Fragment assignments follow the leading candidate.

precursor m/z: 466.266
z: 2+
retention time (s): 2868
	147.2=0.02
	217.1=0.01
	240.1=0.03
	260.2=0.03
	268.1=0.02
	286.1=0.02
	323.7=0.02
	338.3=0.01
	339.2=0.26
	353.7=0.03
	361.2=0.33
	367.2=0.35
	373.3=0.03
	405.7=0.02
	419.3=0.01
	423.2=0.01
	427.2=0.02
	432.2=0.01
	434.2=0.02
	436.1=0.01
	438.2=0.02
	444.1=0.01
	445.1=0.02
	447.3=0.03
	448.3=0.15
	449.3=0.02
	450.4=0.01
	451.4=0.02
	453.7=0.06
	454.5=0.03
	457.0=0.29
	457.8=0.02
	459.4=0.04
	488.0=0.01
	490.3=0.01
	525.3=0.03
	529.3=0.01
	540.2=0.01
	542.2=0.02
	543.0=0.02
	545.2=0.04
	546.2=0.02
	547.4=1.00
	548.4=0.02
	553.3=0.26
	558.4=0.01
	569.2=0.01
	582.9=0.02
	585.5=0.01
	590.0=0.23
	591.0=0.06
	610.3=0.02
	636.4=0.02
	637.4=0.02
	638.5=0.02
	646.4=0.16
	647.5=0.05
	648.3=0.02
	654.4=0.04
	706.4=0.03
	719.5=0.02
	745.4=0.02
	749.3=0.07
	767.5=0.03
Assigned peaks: 547.4 [y4+], 367.2 [b4-H2O+], 361.2 [y3+], 457.0 [precursor-H2O++], 553.3 [b5-H2O+], 646.4 [y5+], 647.5 [y5+ 13C], 654.4 [b6-H2O+], 373.3 [y6++], 767.5 [b7-H2O+], 260.2 [y2+], 268.1 [b3-H2O+], 323.7 [y5++], 147.2 [y1+], 548.4 [y4+ 13C]
Candidates, best first:
1) EGVVWTIK [high]
Modifications: none; Intensity explained: 61%; Cleavages seen: 6 of 7; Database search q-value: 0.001; Protein: Cysteine--tRNA ligase (cysS, A0A1M5ZLV3); Stretches of unproven order: E1-G2

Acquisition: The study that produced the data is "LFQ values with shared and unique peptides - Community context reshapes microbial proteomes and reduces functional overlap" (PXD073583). Recorded for this sample: medium: YCFA medium. The protease used was trypsin. MS/MS fragmentation: CID. Fragments were measured at unit resolution, so match them within 0.5 m/z.